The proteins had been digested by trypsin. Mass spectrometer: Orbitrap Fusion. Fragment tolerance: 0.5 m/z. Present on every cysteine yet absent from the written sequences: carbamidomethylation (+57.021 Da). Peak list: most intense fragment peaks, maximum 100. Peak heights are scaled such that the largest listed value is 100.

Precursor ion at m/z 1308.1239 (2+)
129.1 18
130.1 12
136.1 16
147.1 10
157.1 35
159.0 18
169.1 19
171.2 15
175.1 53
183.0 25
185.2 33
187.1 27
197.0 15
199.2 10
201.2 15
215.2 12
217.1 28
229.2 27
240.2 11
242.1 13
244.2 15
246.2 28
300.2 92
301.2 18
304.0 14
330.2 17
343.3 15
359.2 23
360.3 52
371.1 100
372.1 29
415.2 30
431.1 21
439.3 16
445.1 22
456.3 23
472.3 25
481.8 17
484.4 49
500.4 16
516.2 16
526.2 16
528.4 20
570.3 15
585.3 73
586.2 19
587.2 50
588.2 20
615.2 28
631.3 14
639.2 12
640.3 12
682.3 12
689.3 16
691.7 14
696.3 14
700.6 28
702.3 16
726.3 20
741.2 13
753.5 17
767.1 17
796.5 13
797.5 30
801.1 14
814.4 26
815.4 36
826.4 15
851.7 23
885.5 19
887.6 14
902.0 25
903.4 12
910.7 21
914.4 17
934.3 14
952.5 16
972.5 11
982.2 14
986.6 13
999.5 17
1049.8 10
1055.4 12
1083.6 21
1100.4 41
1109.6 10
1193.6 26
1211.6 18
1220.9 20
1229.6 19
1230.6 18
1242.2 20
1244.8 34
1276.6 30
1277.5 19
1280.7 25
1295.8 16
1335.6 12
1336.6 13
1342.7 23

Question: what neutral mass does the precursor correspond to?
A neutral mass of 2614.233 Da follows from (m/z − 1.00728) × 2.

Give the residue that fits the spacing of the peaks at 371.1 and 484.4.
Observed 113.3, residue mass 113.1, matched to leucine or isoleucine (L/I).

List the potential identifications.
ALDALDTDVPVYLENTAGGDHAMAR (confidence 99%)

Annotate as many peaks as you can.
immonium Y at 136.1; a2 at 157.1; y1 at 175.1; b2 at 185.2; y2-NH3 at 229.2; y2 at 246.2; b3 at 300.2; a4 at 343.3; y3-H2O at 359.2; b4 at 371.1; b4 M+1 at 372.1; a5 at 456.3; b5 at 484.4; y5 at 585.3; y5 M+1 at 586.2; y6-H2O or b7-H2O at 682.3; y14^2 at 753.5; b8-H2O at 797.5; y8 at 814.4; b8 at 815.4; y9 at 885.5; b9 at 914.4; y10 at 986.6; y11 at 1100.4; y12-H2O at 1211.6; y12 at 1229.6; y12 M+1 at 1230.6; y13 at 1342.7

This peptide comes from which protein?
Endonuclease IV (MSMEG_1383, A0QS81), residues 115 to 139.

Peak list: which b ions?
b2, b3, b4, b5, b8 and b9.

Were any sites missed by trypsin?
No.

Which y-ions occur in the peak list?
y1, y2, y5, y8, y9, y10, y11, y12, y13 and y14.